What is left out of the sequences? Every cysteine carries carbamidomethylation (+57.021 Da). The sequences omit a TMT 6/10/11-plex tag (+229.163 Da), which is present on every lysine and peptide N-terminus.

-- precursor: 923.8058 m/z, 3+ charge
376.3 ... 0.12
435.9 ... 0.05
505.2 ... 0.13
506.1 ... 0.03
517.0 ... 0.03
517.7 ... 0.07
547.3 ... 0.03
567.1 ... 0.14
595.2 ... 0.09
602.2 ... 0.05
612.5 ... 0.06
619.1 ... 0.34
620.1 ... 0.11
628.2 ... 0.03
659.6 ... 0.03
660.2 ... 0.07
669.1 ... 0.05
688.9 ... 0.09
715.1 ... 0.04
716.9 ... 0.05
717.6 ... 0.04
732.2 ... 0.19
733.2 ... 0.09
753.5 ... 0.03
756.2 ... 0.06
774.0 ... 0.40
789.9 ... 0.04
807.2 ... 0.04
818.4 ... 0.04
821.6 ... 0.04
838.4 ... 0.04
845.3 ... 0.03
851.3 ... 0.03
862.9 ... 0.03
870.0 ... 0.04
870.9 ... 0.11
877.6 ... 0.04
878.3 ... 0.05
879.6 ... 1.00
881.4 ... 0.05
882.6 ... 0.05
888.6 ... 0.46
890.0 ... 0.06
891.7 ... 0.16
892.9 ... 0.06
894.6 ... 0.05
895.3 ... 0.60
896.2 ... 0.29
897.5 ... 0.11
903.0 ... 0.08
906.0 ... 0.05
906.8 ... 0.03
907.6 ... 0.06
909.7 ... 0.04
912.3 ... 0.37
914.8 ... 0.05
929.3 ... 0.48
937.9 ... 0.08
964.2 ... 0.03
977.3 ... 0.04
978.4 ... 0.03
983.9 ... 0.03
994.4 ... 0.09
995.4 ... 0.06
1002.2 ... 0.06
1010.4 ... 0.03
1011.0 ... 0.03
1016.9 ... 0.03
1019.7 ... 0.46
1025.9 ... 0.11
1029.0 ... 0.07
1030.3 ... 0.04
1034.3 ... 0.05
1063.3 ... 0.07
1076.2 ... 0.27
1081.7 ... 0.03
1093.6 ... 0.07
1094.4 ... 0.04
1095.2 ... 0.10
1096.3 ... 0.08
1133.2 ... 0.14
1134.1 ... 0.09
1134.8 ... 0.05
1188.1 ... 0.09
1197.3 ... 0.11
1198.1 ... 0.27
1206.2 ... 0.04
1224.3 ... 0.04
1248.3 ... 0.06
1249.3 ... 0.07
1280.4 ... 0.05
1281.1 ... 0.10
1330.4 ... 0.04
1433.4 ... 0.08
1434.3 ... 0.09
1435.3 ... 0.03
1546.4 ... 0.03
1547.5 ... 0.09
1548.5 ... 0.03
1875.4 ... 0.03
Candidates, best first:
1. YAYEYDVDGQLQTVYLNEK, probability 0.99
Formula: C121[13C]8H191N25[15N]2O40
Explained intensity: 54%
Bond coverage: 13 of 18
Precursor neutral mass: 2768.396 Da
Interpreted peaks: 376.3 is y(1), 505.2 is y(2), 619.1 is y(3), 732.2 is y(4), 895.3 is y(5), 994.4 is y(6), 1095.2 is y(7), 756.2 is b(4), 1034.3 is b(6), 567.1 is b(7)++, 1248.3 is b(8), 1433.4 is b(10), 1546.4 is b(11), 774.0 is b(11)++, 888.6 is b(13)++, 937.9 is b(14)++, 1019.7 is b(15)++, 1076.2 is b(16)++, 1197.3 is b(18)++, 602.2 is y(3)-NH3, 878.3 is y(5)-NH3, 879.6 is b(13)-H2O++, 1133.2 is b(7) or b(17)++, 506.1 is y(2) iso1, 620.1 is y(3) iso1, 733.2 is y(4) iso1, 896.2 is y(5) iso1, 995.4 is y(6) iso1, 1096.3 is y(7) iso1

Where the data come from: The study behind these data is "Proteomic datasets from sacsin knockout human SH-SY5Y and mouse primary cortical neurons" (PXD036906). Sample from Mus musculus. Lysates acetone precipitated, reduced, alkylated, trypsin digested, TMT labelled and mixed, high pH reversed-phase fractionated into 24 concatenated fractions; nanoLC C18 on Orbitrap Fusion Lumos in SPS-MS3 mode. The peptides come from proteins digested with trypsin. Fragmented using CID. Expect fragment mass errors of up to 0.5 m/z.